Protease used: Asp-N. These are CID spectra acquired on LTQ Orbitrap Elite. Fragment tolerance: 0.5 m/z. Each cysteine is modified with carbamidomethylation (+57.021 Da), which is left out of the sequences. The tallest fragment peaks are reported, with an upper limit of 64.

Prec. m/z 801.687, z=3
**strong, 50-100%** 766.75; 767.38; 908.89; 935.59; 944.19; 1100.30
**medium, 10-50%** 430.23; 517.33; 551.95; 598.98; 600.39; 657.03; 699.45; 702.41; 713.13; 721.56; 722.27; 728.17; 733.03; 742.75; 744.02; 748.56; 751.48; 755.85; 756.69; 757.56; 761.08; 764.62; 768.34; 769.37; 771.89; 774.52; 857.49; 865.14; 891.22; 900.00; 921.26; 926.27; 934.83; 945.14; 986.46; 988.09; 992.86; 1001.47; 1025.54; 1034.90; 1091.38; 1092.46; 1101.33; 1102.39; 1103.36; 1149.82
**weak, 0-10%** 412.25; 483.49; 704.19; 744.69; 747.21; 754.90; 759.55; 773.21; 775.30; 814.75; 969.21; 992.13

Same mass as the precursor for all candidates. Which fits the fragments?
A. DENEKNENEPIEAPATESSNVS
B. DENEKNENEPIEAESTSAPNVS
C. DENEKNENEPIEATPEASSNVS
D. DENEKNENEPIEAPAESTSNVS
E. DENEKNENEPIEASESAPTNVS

Answer: E, DENEKNENEPIEASESAPTNVS. Counting the matched b and y ions gives 11 for A, 12 for B, 11 for C, 11 for D and 15 for E.

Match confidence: confident, 99%
Explained peaks:
mz,ion
517.33,y5
891.22,y9
430.23,b7++
1102.39,b9
551.95,b9++
600.39,b10++
657.03,b11++
721.56,b12++
865.14,b15++
944.19,b17++
1100.30,b20++
1149.82,b21++